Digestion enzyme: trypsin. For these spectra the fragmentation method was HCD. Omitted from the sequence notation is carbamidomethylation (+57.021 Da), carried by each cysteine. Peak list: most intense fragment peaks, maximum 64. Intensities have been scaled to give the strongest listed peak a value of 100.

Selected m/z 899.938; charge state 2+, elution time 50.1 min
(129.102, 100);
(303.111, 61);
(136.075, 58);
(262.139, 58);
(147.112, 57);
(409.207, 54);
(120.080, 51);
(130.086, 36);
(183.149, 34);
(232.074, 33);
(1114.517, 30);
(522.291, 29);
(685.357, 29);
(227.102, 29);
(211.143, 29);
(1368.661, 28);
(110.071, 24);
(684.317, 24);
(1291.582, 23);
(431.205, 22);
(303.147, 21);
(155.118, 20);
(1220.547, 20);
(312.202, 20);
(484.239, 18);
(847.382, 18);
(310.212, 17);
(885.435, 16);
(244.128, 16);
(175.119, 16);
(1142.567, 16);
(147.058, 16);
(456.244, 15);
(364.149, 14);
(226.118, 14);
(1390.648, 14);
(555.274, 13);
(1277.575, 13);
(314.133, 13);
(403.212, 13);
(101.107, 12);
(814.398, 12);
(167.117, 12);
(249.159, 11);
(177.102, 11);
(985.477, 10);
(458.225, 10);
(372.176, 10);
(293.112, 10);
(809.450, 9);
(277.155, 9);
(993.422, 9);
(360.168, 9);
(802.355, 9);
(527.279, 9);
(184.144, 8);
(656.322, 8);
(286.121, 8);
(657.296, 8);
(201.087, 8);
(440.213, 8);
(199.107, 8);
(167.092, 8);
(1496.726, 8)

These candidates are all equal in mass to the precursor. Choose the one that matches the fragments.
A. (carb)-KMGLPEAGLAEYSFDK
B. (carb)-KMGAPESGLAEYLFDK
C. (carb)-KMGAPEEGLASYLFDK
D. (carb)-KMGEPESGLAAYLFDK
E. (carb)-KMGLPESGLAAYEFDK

Answer: B

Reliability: very strong
Marked peaks: {"101.107": "imm K", "120.080": "imm F", "129.102": "y1-H2O", "130.086": "y1-NH3", "136.075": "imm Y", "147.112": "y1", "199.107": "internal-PE-CO", "201.087": "internal-AE", "226.118": "internal-GAP", "227.102": "internal-PE", "244.128": "y2-H2O", "249.159": "internal-YL-CO", "262.139": "y2", "277.155": "internal-YL", "286.121": "b2-NH3", "293.112": "internal-EY", "303.147": "b2", "314.133": "internal-PES", "360.168": "b3", "364.149": "internal-AEY", "403.212": "a4", "409.207": "y3", "431.205": "b4", "484.239": "b10-H2O(2+)", "522.291": "y4", "555.274": "internal-PESGLA", "657.296": "b6", "685.357": "y5", "814.398": "y6", "885.435": "y7", "985.477": "b10", "1114.517": "b11", "1142.567": "y10", "1277.575": "b12", "1368.661": "y12", "1390.648": "b13", "1496.726": "y14"}